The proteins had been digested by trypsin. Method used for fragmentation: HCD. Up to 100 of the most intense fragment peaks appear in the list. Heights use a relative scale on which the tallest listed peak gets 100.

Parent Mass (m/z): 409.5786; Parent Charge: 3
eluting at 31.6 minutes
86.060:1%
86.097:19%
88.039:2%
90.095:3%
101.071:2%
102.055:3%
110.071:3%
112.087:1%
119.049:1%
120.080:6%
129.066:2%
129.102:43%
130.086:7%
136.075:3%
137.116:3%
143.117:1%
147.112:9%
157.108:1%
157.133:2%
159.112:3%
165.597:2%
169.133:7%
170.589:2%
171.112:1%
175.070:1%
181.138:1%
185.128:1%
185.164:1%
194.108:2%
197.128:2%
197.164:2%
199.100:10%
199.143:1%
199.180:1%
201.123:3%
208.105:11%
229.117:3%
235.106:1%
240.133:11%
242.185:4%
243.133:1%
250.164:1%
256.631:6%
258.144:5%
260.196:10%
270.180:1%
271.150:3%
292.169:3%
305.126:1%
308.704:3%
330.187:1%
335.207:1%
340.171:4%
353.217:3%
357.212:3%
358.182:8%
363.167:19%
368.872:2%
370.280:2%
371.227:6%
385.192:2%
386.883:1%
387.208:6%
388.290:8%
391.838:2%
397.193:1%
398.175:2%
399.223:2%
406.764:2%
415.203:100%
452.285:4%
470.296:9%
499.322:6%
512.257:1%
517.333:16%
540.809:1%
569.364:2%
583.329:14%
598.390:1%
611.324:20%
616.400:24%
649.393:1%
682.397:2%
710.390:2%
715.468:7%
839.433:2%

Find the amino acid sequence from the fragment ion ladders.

The neutral mass is 1225.714 Da for the 3+ precursor at m/z 409.5786.

Start at 19.018 (water plus a proton) and follow the y series from the C-terminus:
y1 147.112: +128.094 = K
y2 260.196: +113.084 = L/I
y3 388.290: +128.094 = K
y4 517.333: +129.043 = E
y5 616.400: +99.067 = V
y6 715.468: +99.068 = V
Last y ion to whole peptide (MH+): 511.25 = an unresolved gap

The b series is read from the N-terminus and starts from a proton (1.007):
b2 271.150: +270.143 = a gap, perhaps N + R
b3 358.182: +87.032 = S
b4 415.203: +57.021 = G
b5 512.257: +97.054 = P
b6 611.324: +99.067 = V
b7 710.390: +99.066 = V
b8 839.433: +129.043 = E
End of the b ladder to MH+ - H2O: 369.28 = an unresolved gap

Sequence with mass gaps: {270.143}SGPVVEKLK. Read L as L or I.

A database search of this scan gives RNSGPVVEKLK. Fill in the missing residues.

RN accounts for the 270.143 gap (calc. 270.144).
The whole peptide comes to 1225.714 Da, against 1225.714 measured.

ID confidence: 99%
Fragment assignments:
y1	147.112
y2	260.196
y3	388.290
y4	517.333
y5	616.400
y5²⁺	308.704
y6	715.468
y7²⁺	406.764
b2	271.150
b3	358.182
b4	415.203
b4²⁺	208.105
b5	512.257
b5²⁺	256.631
b6	611.324
b7	710.390
b8	839.433
b10²⁺	540.809
y1-H2O	129.102
y1-NH3	130.086
y2-H2O	242.185
y3-H2O	370.280
y4-H2O	499.322
y4-H2O²⁺	250.164
y5-H2O	598.390
b3-H2O	340.171
b3-H2O²⁺	170.589
b4-H2O	397.193
b4-NH3	398.175
b4-H2O²⁺	199.100
a3	330.187
a4	387.208
a6	583.329
a7	682.397
internal PV-CO	169.133
internal PV	197.128
internal VV	199.143
internal VE-CO	201.123
internal VE	229.117
internal EK-H2O	240.133
internal EK	258.144
internal GPVV	353.217
internal VEK	357.212
internal EKL	371.227
internal VEKL	470.296
imm L/I	86.097
imm E	102.055
imm R-NH3	112.087